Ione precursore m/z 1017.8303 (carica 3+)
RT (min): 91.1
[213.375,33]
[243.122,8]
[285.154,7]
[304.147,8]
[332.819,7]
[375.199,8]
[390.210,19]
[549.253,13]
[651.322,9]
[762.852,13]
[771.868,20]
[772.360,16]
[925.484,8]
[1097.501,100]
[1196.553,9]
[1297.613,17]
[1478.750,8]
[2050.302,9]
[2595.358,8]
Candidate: ETAENYLGHTAK(+42.01)NAVITVPAYFNDSQR - 55%
Observed mass: 3050.469 Da
Ions assigned:
  1097.501 y_9
  771.868 b_14++
  390.210 y_3
  1297.613 y_11
  549.253 y_9++
  762.852 b_14-H2O++
  1196.553 y_10
  285.154 internal K(+42.01)N

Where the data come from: The sample comes from Mus musculus. Sample details: strain: 3T3-L1; material: differentiating adipocyte cells; extract: acetyl-lysine peptide immunoaffinity enrichment. Proteins were subjected to digestion with trypsin. Instrument = Q Exactive HF.